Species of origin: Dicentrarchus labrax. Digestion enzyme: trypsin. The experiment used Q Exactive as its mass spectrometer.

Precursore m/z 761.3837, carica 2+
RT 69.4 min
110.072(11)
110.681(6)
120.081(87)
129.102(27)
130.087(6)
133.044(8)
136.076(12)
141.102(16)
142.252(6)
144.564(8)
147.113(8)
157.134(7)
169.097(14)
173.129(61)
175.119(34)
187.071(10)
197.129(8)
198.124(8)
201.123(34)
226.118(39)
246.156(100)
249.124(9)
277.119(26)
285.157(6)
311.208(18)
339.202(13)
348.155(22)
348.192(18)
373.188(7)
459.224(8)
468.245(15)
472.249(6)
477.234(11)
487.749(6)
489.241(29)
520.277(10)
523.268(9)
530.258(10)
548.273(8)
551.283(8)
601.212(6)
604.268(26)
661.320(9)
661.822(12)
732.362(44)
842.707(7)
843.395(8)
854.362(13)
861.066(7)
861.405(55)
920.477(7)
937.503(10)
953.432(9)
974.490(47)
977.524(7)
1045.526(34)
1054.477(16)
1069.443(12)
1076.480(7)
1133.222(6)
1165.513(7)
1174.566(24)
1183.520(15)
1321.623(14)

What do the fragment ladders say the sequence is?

Charge 2+ and m/z 761.3837 put the neutral mass of the precursor at 1520.753 Da.

y series, C-terminal end first, starting from the mass of water plus a proton (19.018):
y1 175.119: +156.101 = R
y2 246.156: +71.037 = A
y4 489.241: +243.085 = a gap that could be D + Q, or E + N, or G + W
y5 604.268: +115.027 = D
y6 732.362: +128.094 = K
y7 861.405: +129.043 = E
y8 974.490: +113.085 = L/I
y9 1045.526: +71.036 = A
y10 1174.566: +129.040 = E
From: last y ion; to: whole peptide (MH+); difference: 347.19 = residues left unassigned

b series | from N-terminus | start H+ (1.007):
b2 201.123: +200.116 = a gap that could be L/I + S, or T + V
b3 348.192: +147.069 = F
b4 477.234: +129.042 = E
b5 548.273: +71.039 = A

That gives [200.116 Da]FEALEKD[243.085 Da]AR; these steps do not settle the rest. L is written for L/I.

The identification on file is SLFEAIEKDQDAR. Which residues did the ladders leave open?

SL accounts for the 200.116 gap (calc. 200.116).
QD accounts for the 243.085 gap (calc. 243.086).
Its calculated mass is 1520.747 Da, and the precursor gives 1520.753.

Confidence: 0.99
Fragment assignments:
m/z 175.119: y1
m/z 246.156: y2
m/z 489.241: y4
m/z 604.268: y5
m/z 732.362: y6
m/z 861.405: y7
m/z 974.490: y8
m/z 487.749: y8(2+)
m/z 1045.526: y9
m/z 523.268: y9(2+)
m/z 1174.566: y10
m/z 661.320: y11(2+)
m/z 201.123: b2
m/z 348.192: b3
m/z 477.234: b4
m/z 548.273: b5
m/z 843.395: y7-H2O
m/z 459.224: b4-H2O
m/z 530.258: b5-H2O
m/z 173.129: a2
m/z 520.277: a5
m/z 187.071: DA internal
m/z 249.124: FE-CO internal
m/z 277.119: FE internal
m/z 348.155: FEA internal
m/z 120.081: Imm-F
m/z 661.822: y11(2+) M+1